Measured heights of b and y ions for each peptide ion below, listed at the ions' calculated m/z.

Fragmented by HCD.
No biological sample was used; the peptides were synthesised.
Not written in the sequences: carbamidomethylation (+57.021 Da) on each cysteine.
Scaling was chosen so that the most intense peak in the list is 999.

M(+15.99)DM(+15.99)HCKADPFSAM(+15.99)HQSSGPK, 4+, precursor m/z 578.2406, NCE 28
147.113 <29> = y1+
263.070 <67> = b2+
370.688 <57> = y7++
418.148 <97> = b6++
430.536 <211> = y12+++
444.206 <83> = y8++
453.667 <95> = b7++
468.879 <44> = y13+++
475.251 <99> = y5+
511.180 <712> = b8++
523.240 <119> = y10++
535.256 <42> = y15+++
588.599 <55> = y16+++
596.774 <111> = y11++
603.310 <119> = y6+
645.301 <999> = y12++
683.298 <46> = y18+++
689.599 <58> = b18+++
702.814 <131> = y13++
712.276 <46> = b12++
721.640 <54> = y19+++
738.333 <98> = y14++
740.369 <88> = y7+
1021.354 <72> = b8+

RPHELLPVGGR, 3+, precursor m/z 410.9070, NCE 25
175.119 <28> = y1+
243.145 <463> = y5++
254.161 <106> = b2+
260.635 <151> = b4++
289.162 <162> = y3+
299.687 <31> = y6++
317.177 <382> = b5++
373.719 <151> = b6++
388.230 <139> = y4+
391.220 <24> = b3+
422.245 <27> = b7++
485.283 <999> = y5+
489.280 <38> = y9++
520.263 <178> = b4+
598.367 <65> = y6+
633.347 <436> = b5+
711.451 <27> = y7+
746.431 <282> = b6+
840.494 <6> = y8+

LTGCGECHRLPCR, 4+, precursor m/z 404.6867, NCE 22
175.119 <23> = y1+
215.139 <103> = b2+
333.497 <17> = y7+++
351.197 <19> = y5++
395.515 <37> = b10+++
395.519 <37> = y9+++
419.727 <40> = y6++
432.202 <46> = y3+
448.862 <223> = y10+++
467.869 <839> = y11+++
499.742 <88> = y7++
501.552 <999> = y12+++
545.286 <12> = y4+
564.263 <49> = y8++
592.769 <597> = b10++
592.774 <597> = y9++
672.790 <187> = y10++
701.300 <106> = y11++

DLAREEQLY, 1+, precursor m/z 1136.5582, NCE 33
182.081 <74> = y1+
229.118 <182> = b2+
295.165 <39> = y2+
300.155 <117> = b3+
423.224 <31> = y3+
456.257 <213> = b4+
585.299 <103> = b5+
714.342 <474> = b6+
837.410 <50> = y6+
842.400 <161> = b7+
908.447 <93> = y7+
955.484 <169> = b8+
1021.531 <999> = y8+

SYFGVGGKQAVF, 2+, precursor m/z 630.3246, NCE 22
166.086 <558> = y1+
251.103 <380> = b2+
265.155 <222> = y2+
398.171 <154> = b3+
455.193 <199> = b4+
462.732 <95> = b9++
498.251 <627> = b10++
505.277 <297> = y10++
547.785 <413> = b11++
554.261 <267> = b5+
592.345 <35> = y5+
611.282 <36> = b6+
649.367 <145> = y6+
668.304 <21> = b7+
706.388 <853> = y7+
796.399 <29> = b8+
805.457 <124> = y8+
862.478 <489> = y9+
924.457 <103> = b9+
995.495 <999> = b10+
1009.547 <344> = y10+
1094.563 <614> = b11+

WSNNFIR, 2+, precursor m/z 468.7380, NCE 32
175.119 <288> = y1+
274.119 <48> = b2+
288.203 <141> = y2+
388.162 <4> = b3+
435.271 <147> = y3+
549.314 <195> = y4+
663.357 <481> = y5+
750.389 <999> = y6+
762.357 <9> = b6+